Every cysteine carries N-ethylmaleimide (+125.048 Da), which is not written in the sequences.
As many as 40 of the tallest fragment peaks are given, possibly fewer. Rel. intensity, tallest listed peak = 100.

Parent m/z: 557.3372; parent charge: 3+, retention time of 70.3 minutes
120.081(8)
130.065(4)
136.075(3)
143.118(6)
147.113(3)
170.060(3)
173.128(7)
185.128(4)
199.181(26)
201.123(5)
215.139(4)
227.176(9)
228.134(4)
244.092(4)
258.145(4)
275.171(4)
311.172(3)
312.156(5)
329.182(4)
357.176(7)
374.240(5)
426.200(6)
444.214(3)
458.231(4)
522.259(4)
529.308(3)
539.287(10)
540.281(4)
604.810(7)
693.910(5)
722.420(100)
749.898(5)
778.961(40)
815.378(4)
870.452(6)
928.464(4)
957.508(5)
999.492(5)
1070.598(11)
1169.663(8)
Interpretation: ILGGTVFREPIIVQK
Confidence: secure
Other contenders: none
Mods: none; Formula: C78H132N20O20; Calculated monoisotopic mass: 1668.9927 Da; Error: -1.7 ppm; Backbone bonds with an ion: 7 of 14; Measured neutral mass: 1668.990 Da; Order taken from the database: G4-P10
Marked peaks:
120.081 F immonium
147.113 y1
173.128 internal TV-CO
199.181 a2
201.123 internal TV
227.176 b2
228.134 internal VQ
258.145 y2-NH3
275.171 y2
329.182 internal LGGT
374.240 y3
693.910 y12++
722.420 y13++
778.961 y14++
1070.598 b10

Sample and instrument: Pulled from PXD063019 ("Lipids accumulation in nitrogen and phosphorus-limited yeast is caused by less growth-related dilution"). Species in the dataset: Yarrowia lipolytica and Rhodotorula toruloides. Conditions of this sample: strain: IFO0880; material: cells; method: label-free data-dependent acquisition, Orbitrap Fusion Lumos. Enzymatic digestion was performed using trypsin. The data were collected using HCD fragmentation.